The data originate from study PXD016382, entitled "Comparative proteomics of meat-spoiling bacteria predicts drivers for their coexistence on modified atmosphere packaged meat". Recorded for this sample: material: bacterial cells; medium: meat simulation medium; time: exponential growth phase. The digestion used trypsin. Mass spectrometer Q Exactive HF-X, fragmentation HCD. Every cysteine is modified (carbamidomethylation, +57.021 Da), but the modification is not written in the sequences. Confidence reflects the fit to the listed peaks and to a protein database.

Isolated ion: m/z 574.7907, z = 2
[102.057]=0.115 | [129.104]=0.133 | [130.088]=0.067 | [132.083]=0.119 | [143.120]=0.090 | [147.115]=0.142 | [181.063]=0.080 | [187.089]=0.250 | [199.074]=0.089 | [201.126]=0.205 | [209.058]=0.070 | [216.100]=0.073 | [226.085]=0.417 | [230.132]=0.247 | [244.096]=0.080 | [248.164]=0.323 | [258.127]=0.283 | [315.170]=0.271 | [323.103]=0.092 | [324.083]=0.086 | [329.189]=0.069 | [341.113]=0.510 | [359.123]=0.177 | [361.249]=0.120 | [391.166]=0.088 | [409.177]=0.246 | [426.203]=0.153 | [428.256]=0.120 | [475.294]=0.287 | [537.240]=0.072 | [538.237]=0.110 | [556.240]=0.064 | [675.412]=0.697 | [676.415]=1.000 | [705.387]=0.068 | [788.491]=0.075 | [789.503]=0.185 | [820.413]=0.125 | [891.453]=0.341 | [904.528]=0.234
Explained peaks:
* 147.12 = y(1)
* 705.39 = y(7)
* 820.41 = y(8)
* 891.45 = y(9)
* 258.13 = b(2)
* 129.10 = y(1)-H2O
* 130.09 = y(1)-NH3
* 230.13 = a(2)
Possible peptides: {"AWADATDTIGK": "90%"}
PTMs: none; Formula: C50H77N13O18; Theoretical neutral mass: 1147.5510 Da; Precursor mass error: +13.8 ppm; Bond coverage: 4 of 10; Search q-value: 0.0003; Measured neutral mass: 1147.567 Da; Order taken from the database: A1-W2, A5-G10